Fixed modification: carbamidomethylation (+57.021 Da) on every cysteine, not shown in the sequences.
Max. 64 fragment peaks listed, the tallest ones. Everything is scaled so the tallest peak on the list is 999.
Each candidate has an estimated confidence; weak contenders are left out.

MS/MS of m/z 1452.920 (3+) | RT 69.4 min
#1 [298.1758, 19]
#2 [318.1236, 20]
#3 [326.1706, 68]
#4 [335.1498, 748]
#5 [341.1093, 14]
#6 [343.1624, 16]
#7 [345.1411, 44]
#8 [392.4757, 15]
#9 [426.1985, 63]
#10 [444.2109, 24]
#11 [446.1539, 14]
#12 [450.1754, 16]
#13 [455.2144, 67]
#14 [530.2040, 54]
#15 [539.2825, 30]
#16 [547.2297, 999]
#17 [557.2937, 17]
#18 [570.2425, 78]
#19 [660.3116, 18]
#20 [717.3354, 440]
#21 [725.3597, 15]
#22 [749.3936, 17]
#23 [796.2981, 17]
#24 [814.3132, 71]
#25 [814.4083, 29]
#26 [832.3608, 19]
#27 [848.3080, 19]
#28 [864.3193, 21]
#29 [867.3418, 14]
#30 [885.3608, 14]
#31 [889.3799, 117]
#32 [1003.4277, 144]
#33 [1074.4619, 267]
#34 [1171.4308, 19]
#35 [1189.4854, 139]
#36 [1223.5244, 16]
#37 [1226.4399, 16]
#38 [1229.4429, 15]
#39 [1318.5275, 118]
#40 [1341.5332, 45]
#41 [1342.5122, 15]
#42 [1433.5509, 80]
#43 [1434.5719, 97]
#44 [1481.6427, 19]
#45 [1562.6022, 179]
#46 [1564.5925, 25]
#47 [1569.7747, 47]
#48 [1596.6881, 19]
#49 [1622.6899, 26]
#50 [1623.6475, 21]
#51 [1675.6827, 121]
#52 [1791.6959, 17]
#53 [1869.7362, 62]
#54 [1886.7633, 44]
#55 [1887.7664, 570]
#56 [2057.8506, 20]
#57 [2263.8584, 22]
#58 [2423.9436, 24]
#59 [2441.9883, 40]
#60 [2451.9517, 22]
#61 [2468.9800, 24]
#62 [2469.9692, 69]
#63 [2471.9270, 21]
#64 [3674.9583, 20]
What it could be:
  TQDSDWDGLLNHVDEDDDNDGIPDIEDEDANGDGIPDCR [99%]
Mods: only the fixed ones
Calculated monoisotopic mass: 4355.7429 Da
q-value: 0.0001
Neutral mass: 4355.738 Da
Order taken from the database: T1-D3, S4-D7, G8-V13, E15-D20, G21-I22, P23-D24, C38-R39
Peak assignments: y2-17 = 318.1236 | int. IPD = 326.1706 | y2 = 335.1498 | int. GDGI = 343.1624 | b3 = 345.1411 | int. QDSD = 446.1539 | y3 = 450.1754 | int. PDIE = 455.2144 | y4-17 = 530.2040 | y4 = 547.2297 | int. PDIED = 570.2425 | y5 = 660.3116 | y6 = 717.3354 | y7 = 832.3608 | b7 = 848.3080 | y8 = 889.3799 | y9 = 1003.4277 | y10 = 1074.4619 | y11 = 1189.4854 | y12 = 1318.5275 | b24^2 = 1341.5332 | y13 = 1433.5509 | b13 = 1481.6427 | y14 = 1562.6022 | b14 = 1596.6881 | y15 = 1675.6827 | y17-18 = 1869.7362 | y17 = 1887.7664 | y19 = 2057.8506 | a22 = 2441.9883 | b22-18 = 2451.9517 | b22 = 2469.9692

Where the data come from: Organism: Schistosoma mansoni. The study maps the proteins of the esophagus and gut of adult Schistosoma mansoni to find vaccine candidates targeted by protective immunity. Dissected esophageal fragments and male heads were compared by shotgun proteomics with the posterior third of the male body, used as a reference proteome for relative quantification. Recorded for this sample: material: esophageal fragment; time: adult, 45 days after mouse infection. Peptides were produced with trypsin as the protease.